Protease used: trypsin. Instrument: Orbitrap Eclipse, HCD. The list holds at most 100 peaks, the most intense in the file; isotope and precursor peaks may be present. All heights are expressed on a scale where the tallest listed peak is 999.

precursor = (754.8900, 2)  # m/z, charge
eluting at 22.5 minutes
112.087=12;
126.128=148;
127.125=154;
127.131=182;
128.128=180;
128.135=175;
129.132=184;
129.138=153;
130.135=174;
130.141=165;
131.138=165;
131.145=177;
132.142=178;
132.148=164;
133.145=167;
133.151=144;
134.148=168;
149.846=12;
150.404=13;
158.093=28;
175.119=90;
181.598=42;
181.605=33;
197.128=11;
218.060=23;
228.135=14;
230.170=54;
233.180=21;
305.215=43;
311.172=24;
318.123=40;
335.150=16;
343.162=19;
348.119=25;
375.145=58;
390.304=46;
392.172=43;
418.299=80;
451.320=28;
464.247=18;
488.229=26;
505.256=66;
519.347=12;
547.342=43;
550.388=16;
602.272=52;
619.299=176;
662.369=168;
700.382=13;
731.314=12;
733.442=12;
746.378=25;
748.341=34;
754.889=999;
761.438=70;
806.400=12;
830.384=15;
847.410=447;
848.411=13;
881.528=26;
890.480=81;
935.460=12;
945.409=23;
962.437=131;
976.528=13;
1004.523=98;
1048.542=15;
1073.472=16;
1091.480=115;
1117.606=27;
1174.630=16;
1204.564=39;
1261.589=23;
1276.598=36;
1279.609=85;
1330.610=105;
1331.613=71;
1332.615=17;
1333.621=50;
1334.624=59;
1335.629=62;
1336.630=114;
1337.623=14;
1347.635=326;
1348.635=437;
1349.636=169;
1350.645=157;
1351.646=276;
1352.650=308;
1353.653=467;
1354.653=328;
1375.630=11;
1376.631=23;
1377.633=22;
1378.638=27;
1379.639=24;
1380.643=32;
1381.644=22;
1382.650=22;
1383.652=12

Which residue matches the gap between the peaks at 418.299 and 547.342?
The two peaks differ by 129.043; this matches glutamate (E), residue mass 129.043.

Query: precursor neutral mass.
(m/z − 1.00728) × 2 = 1507.765 Da.

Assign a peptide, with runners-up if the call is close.
[+304.2071]-LEDVENLGC[+57.0215]R, 99%

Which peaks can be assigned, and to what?
immonium R-NH3 112.087, reporter ion 126.128, reporter ion 127.125, reporter ion 127.131, reporter ion 128.128, reporter ion 128.135, reporter ion 129.132, reporter ion 129.138, reporter ion 130.135, reporter ion 130.141, reporter ion 131.138, reporter ion 131.145, reporter ion 132.142, reporter ion 132.148, reporter ion 133.145, reporter ion 133.151, reporter ion 134.148, y1-NH3 158.093, y1 175.119, cleaved tag 305.215, y2-NH3 318.123, y2 335.150, int VEN 343.162, y3-NH3 375.145, a1 390.304, y3 392.172, b1 418.299, y4-NH3 488.229, y4 505.256, a2 519.347, b2 547.342, y5-NH3 602.272, y5 619.299, b3 662.369, y6-NH3 731.314, a4 733.442, p-NH3^2+ 746.378, y6 748.341, p^2+ 754.889, b4 761.438, y7-NH3 830.384, y7 847.410, y7 M+1 848.411, b5 890.480, y8-NH3 945.409, y8 962.437, a6 976.528, b6 1004.523, y9-H2O 1073.472, y9 1091.480, b7 1117.606, b8 1174.630